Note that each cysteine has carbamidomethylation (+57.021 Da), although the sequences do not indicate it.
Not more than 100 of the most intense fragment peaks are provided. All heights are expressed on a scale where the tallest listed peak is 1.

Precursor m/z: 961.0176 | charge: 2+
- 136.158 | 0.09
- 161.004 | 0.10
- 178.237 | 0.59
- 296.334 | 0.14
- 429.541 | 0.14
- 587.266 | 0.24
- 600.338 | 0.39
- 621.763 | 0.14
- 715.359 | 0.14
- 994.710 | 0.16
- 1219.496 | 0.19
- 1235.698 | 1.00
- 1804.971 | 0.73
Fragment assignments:
  587.266 b5+
  600.338 y5+
  1235.698 y11+
Best candidate: TEDQLVPIQTPVPQEVK
ID confidence: 60%
Alternative assignments: something unlisted [40%]
Observed mass: 1920.021 Da

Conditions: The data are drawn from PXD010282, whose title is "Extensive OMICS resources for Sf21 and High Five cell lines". Species in the dataset: Spodoptera frugiperda and Trichoplusia ni. Conditions of this sample: strain: High Five; material: cells; extract: tryptic peptides, high pH reversed-phase prefractionated; method: MaxQuant Andromeda peak list, HCD FTMS. Peptides were generated by digestion with trypsin. Fragments with a clear isotope pattern were recalculated as singly charged ions.